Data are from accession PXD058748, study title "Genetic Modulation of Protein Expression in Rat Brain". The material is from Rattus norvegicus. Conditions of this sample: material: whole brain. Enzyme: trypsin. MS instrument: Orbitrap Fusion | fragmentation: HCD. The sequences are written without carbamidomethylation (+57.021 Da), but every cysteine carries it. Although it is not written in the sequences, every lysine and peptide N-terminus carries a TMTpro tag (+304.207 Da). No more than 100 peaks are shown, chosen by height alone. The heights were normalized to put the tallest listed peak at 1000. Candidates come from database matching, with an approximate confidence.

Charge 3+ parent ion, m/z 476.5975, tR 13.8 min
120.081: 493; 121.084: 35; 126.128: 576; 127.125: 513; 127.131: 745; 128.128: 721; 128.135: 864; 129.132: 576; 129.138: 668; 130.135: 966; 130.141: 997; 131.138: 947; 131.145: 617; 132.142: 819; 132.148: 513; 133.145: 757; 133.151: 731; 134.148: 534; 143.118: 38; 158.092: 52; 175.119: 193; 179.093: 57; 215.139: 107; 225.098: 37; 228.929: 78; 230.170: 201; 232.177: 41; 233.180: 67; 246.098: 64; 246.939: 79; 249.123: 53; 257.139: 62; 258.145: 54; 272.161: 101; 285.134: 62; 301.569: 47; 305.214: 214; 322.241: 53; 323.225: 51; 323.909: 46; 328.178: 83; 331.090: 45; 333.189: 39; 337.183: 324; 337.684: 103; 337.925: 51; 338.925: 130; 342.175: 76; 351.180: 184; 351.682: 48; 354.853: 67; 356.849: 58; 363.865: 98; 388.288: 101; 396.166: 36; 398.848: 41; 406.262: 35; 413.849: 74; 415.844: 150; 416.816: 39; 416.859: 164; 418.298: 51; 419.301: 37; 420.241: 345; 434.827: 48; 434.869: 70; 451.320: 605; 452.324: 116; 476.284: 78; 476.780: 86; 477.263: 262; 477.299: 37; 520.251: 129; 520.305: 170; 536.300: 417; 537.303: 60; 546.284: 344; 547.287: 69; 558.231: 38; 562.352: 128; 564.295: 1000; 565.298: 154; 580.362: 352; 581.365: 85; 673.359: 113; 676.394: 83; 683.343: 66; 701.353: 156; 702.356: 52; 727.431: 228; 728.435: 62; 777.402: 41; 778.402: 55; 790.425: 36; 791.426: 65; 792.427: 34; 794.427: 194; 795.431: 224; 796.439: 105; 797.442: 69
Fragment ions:
y(1) +K 451.320
y(2) +E 580.362
y(3) +F 727.431
b(1) +D 420.241
b(3) +GS 564.295
b(4) +H 701.353
b(4)++ 351.180
y(2)-H2O 562.352
b(3)-H2O 546.284
b(4)-H2O 683.343
b(4)-H2O++ 342.175
a(3) 536.300
a(4) 673.359
int(SH) 225.098
int(HF-CO) 257.139
int(HF) 285.134
immonium F 120.081
intact tag 305.214
reporter ion 126.128
reporter ion 127.125
reporter ion 127.131
reporter ion 128.128
reporter ion 128.135
reporter ion 129.132
reporter ion 129.138
reporter ion 130.135
reporter ion 130.141
reporter ion 131.138
reporter ion 131.145
reporter ion 132.142
reporter ion 132.148
reporter ion 133.145
reporter ion 133.151
reporter ion 134.148
immonium F 13C 121.084
b(4)++ 13C 351.682
y(1) 13C 452.324
a(3) 13C 537.303
b(3)-H2O 13C 547.287
b(3) 13C 565.298
y(2) 13C 581.365
b(4) 13C 702.356
y(3) 13C 728.435
Match: DGSHFEK (fairly high)
Mods: only the fixed ones | Formula: C51[13C]14H100N12[15N]4O19 | Calculated mass: 1426.7702 Da | Intensity explained: 78% | Bond coverage: 5 of 6 | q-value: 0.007 | Order taken from the database: G2-S3